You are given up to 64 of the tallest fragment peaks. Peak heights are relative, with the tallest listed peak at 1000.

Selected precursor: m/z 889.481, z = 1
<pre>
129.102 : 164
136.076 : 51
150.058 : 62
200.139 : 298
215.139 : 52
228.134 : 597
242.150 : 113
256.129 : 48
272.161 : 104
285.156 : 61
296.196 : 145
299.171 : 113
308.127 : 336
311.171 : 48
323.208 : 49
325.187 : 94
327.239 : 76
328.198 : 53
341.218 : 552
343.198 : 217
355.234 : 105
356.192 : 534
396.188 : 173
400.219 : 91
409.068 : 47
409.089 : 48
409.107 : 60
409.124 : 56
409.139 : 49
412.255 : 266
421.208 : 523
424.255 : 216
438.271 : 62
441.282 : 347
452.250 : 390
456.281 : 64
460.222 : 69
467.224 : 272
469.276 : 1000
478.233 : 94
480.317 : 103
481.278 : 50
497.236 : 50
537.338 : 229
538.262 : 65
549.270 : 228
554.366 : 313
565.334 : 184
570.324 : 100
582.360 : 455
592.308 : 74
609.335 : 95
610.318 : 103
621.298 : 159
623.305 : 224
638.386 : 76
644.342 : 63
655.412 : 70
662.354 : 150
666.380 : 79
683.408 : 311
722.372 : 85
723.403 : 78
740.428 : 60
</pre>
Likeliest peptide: NIIAGITGM
Chance of being right: 99%
Could also be: -
Mods: none | Monoisotopic mass: 888.4739 Da | Intensity explained: 64% | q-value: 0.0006 | Protein's organism: Homo sapiens | Order not fixed by the main ion series: N1-I2
Labelled peaks:
150.058  y1+
200.139  a2+
215.139  internal IT
228.134  b2+
242.150  internal IAG
272.161  internal GIT
308.127  y3+
341.218  b3+
343.198  internal AGIT
355.234  internal IIAG
412.255  b4+
421.208  y4+
441.282  a5+
452.250  b5-NH3+
460.222  y5-H2O+
469.276  b5+
478.233  y5+
549.270  y6+
554.366  a6+
565.334  b6-NH3+
582.360  b6+
644.342  y7-H2O+
655.412  a7+
662.354  y7+
666.380  b7-NH3+
683.408  b7+
723.403  b8-NH3+
740.428  b8+

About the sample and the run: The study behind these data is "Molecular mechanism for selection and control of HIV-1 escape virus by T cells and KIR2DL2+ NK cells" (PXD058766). The study's record names Homo sapiens and Human immunodeficiency virus 1. Recorded for this sample: strain: CD4.221-C*12:02; material: B lymphoblastoid cells; treatment: HIV-1 NL4-3 PolV472A infection; genotype: virus Pol V472A mutant; time: 3 days post infection; extract: HLA class I peptides (W6/32 immunoprecipitation); fraction: odd fraction pool. Digestion: none; peptides measured without protease treatment. Mass spectrometer used: Q Exactive HF.